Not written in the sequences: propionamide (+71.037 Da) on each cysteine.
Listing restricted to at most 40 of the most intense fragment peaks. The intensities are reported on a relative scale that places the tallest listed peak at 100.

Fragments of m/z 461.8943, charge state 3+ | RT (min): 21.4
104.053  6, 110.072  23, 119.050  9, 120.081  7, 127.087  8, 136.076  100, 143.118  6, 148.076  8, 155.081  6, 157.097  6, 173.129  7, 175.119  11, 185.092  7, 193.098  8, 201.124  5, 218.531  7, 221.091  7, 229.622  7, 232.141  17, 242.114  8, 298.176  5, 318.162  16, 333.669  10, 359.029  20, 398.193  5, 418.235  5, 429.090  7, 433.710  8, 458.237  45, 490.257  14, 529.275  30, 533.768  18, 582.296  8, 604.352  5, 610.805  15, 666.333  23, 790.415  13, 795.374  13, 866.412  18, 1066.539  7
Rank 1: YGPSLAEHAPEGR (prob. 0.99)
Elemental formula: C60H90N18O20 | Theoretical neutral mass: 1382.6579 Da | Error: +2.3 ppm | Share of listed intensity explained: 80% | Precursor neutral mass: 1382.661 Da
What each peak is:
| m/z | ion |
|---|---|
| 110.072 | H immonium |
| 127.087 | internal-GP-CO |
| 136.076 | Y immonium |
| 155.081 | internal-GP |
| 157.097 | internal-PS-CO |
| 173.129 | internal-SL-CO |
| 175.119 | y1 |
| 185.092 | internal-PS |
| 193.098 | a2 |
| 201.124 | internal-SL |
| 221.091 | b2 |
| 229.622 | y4++ |
| 232.141 | y2 |
| 242.114 | internal-GPS |
| 298.176 | internal-PSL |
| 333.669 | y6++ |
| 398.193 | y7++ |
| 433.710 | y8++ |
| 458.237 | y4 |
| 490.257 | y9++ |
| 529.275 | y5 |
| 533.768 | y10++ |
| 582.296 | y11++ |
| 610.805 | y12++ |
| 666.333 | y6 |
| 795.374 | y7 |
| 866.412 | y8 |
| 1066.539 | y10 |

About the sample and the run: Peptides were generated by digestion with trypsin. Instrument for these spectra: Q Exactive.